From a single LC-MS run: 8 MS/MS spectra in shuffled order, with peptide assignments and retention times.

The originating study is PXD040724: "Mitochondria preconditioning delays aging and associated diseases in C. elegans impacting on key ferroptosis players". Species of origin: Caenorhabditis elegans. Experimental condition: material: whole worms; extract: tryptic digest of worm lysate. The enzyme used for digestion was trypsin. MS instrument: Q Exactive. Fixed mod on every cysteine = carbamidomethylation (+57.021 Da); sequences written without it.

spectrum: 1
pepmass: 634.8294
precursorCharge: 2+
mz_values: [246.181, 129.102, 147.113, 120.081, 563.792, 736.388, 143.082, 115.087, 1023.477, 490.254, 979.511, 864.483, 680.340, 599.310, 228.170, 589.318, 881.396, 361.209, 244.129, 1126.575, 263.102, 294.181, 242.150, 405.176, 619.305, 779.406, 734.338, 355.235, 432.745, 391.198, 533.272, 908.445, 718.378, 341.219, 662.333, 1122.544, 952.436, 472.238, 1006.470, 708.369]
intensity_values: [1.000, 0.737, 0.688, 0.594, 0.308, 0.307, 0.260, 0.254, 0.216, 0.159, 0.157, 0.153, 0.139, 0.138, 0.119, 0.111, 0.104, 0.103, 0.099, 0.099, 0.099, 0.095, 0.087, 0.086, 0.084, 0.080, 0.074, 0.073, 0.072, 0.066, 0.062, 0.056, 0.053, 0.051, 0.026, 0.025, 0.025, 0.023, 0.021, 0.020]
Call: AAFDKFVEDVK [almost certain]
Marked peaks: y1 at 147.113; y2 at 246.181; y3 at 361.209; y4 at 490.254; y5 at 589.318; y6 at 736.388; y7 at 864.483; y7 2+ at 432.745; y8 at 979.511; y9 at 1126.575; y9 2+ at 563.792; y10 2+ at 599.310; b2 at 143.082; b4 at 405.176; b5 at 533.272; b6 at 680.340; b7 at 779.406; b8 at 908.445; b9 at 1023.477; b10 at 1122.544; y1-H2O at 129.102; y2-H2O at 228.170; y4-H2O at 472.238; y6-H2O at 718.378; b6-H2O at 662.333; a2 at 115.087; int. DK at 244.129; int. FD at 263.102; int. FDK at 391.198; imm(F) at 120.081
Recorded at 79.7 min

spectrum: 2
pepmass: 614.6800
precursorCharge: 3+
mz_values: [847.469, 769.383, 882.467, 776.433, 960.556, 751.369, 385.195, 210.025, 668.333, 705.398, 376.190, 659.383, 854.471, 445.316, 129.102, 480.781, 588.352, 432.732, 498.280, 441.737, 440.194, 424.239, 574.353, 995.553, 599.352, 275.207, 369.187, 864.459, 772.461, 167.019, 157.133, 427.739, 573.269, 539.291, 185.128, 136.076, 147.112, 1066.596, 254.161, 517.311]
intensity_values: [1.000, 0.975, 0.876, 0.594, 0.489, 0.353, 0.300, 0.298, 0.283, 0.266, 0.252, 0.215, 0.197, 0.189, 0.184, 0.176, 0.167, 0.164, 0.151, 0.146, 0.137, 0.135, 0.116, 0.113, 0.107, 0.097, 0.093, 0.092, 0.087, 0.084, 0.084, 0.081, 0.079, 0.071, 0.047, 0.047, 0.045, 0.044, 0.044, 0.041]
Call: RPDGLETIIAAMEGLKK [almost certain]
Marked peaks: y1 at 147.112; y2 at 275.207; y4 at 445.316; y5 at 574.353; y6 at 705.398; y7 at 776.433; y8 at 847.469; y8 2+ at 424.239; y9 at 960.556; y9 2+ at 480.781; b2 at 254.161; b3 at 369.187; b5 at 539.291; b6 at 668.333; b7 at 769.383; b7 2+ at 385.195; b8 at 882.467; b8 2+ at 441.737; b9 at 995.553; b9 2+ at 498.280; b10 at 1066.596; y1-H2O at 129.102; b7-H2O at 751.369; b7-H2O 2+ at 376.190; b8-H2O at 864.459; b8-H2O 2+ at 432.732; a8 at 854.471; int. IA-CO at 157.133; int. IA at 185.128
Recorded at 138.5 min

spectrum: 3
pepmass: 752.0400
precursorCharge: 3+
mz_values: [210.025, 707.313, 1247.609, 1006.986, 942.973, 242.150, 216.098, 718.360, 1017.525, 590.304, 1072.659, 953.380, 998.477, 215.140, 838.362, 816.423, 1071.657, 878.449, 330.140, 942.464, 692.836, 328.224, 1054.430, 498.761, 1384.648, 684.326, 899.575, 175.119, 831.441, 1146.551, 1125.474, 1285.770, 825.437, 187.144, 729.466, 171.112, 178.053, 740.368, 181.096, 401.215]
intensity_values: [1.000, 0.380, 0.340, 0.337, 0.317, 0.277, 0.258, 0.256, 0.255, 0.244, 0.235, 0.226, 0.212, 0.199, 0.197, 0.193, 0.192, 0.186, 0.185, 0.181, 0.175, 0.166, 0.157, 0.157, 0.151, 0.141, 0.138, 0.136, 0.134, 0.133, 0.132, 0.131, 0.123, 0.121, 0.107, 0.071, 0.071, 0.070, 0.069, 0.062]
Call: GAIEESAVLHTEGELQGLNMR [almost certain]
Marked peaks: y1 at 175.119; y5 at 590.304; y6 at 718.360; y7 at 831.441; y9 at 1017.525; y10 at 1146.551; y11 at 1247.609; y12 at 1384.648; y12 2+ at 692.836; y17 2+ at 942.464; y18 2+ at 1006.986; b3 at 242.150; y12-NH3 2+ at 684.326; y13-H2O 2+ at 740.368; y15-H2O 2+ at 825.437; y18-NH3 2+ at 998.477; y17 2+ isotope at 942.973
Recorded at 112.7 min

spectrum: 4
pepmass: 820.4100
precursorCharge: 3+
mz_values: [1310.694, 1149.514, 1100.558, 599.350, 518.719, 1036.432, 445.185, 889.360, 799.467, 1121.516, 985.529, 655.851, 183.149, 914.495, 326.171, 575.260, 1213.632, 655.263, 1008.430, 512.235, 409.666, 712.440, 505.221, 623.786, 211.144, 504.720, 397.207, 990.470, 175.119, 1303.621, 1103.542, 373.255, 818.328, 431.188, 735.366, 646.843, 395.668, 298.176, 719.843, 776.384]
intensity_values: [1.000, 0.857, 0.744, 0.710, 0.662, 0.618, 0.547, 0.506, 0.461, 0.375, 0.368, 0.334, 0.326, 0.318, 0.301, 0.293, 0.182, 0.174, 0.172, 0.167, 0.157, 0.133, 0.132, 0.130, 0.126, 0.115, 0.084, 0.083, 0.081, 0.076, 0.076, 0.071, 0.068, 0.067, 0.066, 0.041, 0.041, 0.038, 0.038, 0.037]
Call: HRDMDYAFLPIDADSIPEVVR [almost certain]
Marked peaks: y1 at 175.119; y3 at 373.255; y5 at 599.350; y6 at 712.440; y7 at 799.467; y8 at 914.495; y9 at 985.529; y10 at 1100.558; y11 at 1213.632; y12 at 1310.694; y12 2+ at 655.851; b5 at 655.263; b6 at 818.328; b6 2+ at 409.666; b7 at 889.360; b7 2+ at 445.185; b8 at 1036.432; b8 2+ at 518.719; b9 at 1149.514; b9 2+ at 575.260; b10 2+ at 623.786; y12-H2O 2+ at 646.843; a8 at 1008.430; a9 at 1121.516; int. LP-CO at 183.149; int. LP at 211.144; int. SIP at 298.176; int. PID at 326.171; int. PIDA at 397.207; int. PIDAD at 512.235
Recorded at 136.8 min

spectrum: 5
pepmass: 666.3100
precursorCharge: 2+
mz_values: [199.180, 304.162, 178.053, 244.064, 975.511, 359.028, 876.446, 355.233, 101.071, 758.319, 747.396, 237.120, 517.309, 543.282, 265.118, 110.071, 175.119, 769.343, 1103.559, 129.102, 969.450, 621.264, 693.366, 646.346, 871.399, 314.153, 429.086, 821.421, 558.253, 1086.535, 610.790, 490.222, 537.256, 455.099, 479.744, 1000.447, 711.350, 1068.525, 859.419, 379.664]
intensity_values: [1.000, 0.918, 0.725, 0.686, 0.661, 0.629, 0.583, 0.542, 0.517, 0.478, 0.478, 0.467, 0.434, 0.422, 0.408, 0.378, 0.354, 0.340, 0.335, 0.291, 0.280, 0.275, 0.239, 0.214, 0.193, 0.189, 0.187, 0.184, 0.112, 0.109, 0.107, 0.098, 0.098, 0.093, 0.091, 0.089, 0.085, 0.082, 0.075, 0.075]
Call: MSLELHMADER [almost certain]
Marked peaks: y1 at 175.119; y2 at 304.162; y4 at 490.222; y5 at 621.264; y6 at 758.319; y6 2+ at 379.664; y7 at 871.399; y8 at 1000.447; b6 at 711.350; b3-H2O at 314.153; imm(H) at 110.071
Likely interfering peptide: LIQVETEGTIAR, 2+, precursor 665.37. Ions: b3 at 355.233; y5 at 517.309; y6 at 646.346; y7 at 747.396; y9 at 975.511; y10 at 1103.559
Recorded at 71.5 min

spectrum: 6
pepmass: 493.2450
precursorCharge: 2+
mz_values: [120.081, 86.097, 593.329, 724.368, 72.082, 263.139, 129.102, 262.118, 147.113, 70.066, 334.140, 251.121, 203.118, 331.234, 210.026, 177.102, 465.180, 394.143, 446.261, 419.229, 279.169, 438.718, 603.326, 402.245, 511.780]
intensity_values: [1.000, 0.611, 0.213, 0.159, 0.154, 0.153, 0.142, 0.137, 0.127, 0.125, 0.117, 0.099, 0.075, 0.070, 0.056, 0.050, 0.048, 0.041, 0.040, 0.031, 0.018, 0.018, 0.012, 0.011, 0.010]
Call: GGFMFDAIK [almost certain]
Marked peaks: y1 at 147.113; y3 at 331.234; y4 at 446.261; y5 at 593.329; y6 at 724.368; b3 at 262.118; y1-H2O at 129.102; int. FDA at 334.140; int. MFD at 394.143; int. MFDA at 465.180; imm(L/I) at 86.097; imm(F) at 120.081
Recorded at 103.6 min

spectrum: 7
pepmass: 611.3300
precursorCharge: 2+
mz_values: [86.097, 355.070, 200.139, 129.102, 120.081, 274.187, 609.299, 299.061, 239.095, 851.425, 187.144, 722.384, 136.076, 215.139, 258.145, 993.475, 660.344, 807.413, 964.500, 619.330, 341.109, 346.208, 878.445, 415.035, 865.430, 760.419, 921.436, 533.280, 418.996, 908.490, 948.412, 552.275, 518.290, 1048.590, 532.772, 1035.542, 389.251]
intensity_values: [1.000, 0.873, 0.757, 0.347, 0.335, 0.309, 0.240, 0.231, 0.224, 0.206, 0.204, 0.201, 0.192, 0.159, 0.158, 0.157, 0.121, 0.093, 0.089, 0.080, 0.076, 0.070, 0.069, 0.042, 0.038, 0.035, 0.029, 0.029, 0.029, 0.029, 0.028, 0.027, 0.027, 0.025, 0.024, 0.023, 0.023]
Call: GVTLEIGYDVR [almost certain]
Marked peaks: y2 at 274.187; y4 at 552.275; y5 at 609.299; y6 at 722.384; y7 at 851.425; y8 at 964.500; y9 2+ at 533.280; b3 at 258.145; a2 at 129.102; int. TL-CO at 187.144; int. TL at 215.139; imm(L/I) at 86.097; imm(Y) at 136.076
Likely interfering peptide: NIDAFGAWAQK, 2+, precursor 610.81. Ions: y3 at 346.208; y6 at 660.344; y7 at 807.413; y8 at 878.445; y9 at 993.475
Recorded at 98.5 min

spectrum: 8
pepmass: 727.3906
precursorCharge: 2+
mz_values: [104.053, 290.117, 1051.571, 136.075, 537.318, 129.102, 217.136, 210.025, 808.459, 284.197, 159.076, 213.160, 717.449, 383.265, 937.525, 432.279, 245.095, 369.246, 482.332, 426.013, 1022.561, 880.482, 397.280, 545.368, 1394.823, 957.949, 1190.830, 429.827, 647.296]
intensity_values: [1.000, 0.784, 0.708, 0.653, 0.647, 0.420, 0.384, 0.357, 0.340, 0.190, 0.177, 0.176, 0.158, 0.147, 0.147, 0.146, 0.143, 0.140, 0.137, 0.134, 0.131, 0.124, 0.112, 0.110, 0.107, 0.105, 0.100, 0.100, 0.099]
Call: SAMINGYTAIALTK [almost certain]
Marked peaks: y4 at 432.279; y5 at 545.368; y7 at 717.449; y9 at 937.525; y10 at 1051.571; b2 at 159.076; b3 at 290.117; y1-H2O at 129.102; int. AIAL at 369.246; imm(M) at 104.053; imm(Y) at 136.075
Recorded at 103.2 min